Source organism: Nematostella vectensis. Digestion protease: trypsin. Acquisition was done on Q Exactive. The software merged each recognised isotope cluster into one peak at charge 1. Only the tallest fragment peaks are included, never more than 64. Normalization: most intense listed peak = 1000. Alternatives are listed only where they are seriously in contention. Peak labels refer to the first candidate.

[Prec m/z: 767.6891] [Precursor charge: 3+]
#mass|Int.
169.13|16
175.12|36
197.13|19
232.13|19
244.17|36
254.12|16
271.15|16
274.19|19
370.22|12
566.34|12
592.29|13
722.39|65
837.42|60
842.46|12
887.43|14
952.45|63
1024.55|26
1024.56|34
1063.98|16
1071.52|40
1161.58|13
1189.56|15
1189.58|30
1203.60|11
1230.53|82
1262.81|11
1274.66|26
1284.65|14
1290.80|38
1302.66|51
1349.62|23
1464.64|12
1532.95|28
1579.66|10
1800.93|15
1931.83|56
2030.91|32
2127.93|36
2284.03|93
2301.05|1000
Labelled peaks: precursor at 2301.05 | y(9) at 1230.53 | y(5) at 722.39 | y(7) at 952.45 | y(6) at 837.42 | y(15) at 1931.83 | b(9) at 1071.52 | y(1) at 175.12 | y(16) at 2030.91 | b(11) at 1349.62 | b(2)-NH3 at 254.12 | b(2) at 271.15 | b(17)²⁺ at 1063.98 | y(4)-NH3 at 592.29 | b(7) at 842.46 | b(12) at 1464.64 | b(3) at 370.22 | b(5) at 566.34 | b(13) at 1579.66
Putative peptide: NRVPVFENDYDDDLYRDR [secure]
Modified residues: none; Chemical formula: C99H145N29O35; Error: -0.1 ppm; Share of listed intensity explained: 74%; From protein: Uncharacterized protein (NEMVEDRAFT_v1g242643, A7S3P6); Organism: Nematostella vectensis; Precursor neutral mass: 2300.045 Da